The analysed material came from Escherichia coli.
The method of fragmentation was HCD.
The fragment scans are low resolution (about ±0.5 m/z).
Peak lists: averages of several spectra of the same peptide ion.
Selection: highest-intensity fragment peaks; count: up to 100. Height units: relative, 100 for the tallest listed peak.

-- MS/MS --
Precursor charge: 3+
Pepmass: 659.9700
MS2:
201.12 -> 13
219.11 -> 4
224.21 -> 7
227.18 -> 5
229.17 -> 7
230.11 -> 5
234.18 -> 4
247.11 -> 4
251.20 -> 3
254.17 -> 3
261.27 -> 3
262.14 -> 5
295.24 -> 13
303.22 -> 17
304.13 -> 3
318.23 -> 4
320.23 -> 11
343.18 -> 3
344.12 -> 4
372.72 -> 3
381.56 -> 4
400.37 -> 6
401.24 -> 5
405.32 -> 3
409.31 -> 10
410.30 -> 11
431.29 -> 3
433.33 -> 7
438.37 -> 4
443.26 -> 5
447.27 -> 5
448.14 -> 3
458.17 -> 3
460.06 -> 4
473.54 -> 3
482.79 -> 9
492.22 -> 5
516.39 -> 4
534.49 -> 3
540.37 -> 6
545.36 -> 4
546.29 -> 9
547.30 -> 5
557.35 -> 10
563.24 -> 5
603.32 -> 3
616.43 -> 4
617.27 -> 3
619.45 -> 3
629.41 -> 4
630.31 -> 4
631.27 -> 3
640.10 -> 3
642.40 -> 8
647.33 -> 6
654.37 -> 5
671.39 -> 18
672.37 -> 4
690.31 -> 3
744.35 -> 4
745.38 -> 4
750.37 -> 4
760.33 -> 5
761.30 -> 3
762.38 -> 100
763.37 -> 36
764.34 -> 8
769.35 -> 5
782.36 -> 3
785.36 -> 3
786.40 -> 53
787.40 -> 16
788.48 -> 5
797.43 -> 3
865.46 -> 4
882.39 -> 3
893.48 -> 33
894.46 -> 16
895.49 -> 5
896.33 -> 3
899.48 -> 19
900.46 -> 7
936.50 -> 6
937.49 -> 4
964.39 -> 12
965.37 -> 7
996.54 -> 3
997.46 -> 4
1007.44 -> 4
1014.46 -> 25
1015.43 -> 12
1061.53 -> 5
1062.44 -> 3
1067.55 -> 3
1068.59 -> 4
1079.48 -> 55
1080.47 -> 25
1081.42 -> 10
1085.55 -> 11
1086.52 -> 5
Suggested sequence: YRPETDMADL(+6.02)DNFDAAK (almost certain)
Modifications: a heavy SILAC label on L10
Elemental formula: C78[13C]6H126N22O31S
Calculated mass: 1976.8881 Da
Bonds covered: 6 of 16
Protein match: Lysine--tRNA ligase, heat inducible (lysU, P0A8N5)
Protein's organism: Escherichia coli
Order not shown by the fragments: Y1-R2, P3-E4, T5-D6, L10-K17
Assigned peaks: {"y8": 899.48, "y9": 1014.46, "y10": 1085.55, "b2": 320.23, "b4": 546.29, "b6": 762.38, "b7": 893.48, "b8": 964.39, "b8(2+)": 482.79, "b9": 1079.48, "y2-NH3": 201.12, "b2-NH3": 303.22, "b6-H2O": 744.35, "b6 13C": 763.37, "b7 13C": 894.46, "y8 13C": 900.46, "b8 13C": 965.37, "y9 13C": 1015.43, "b9 13C": 1080.47, "y10 13C": 1086.52}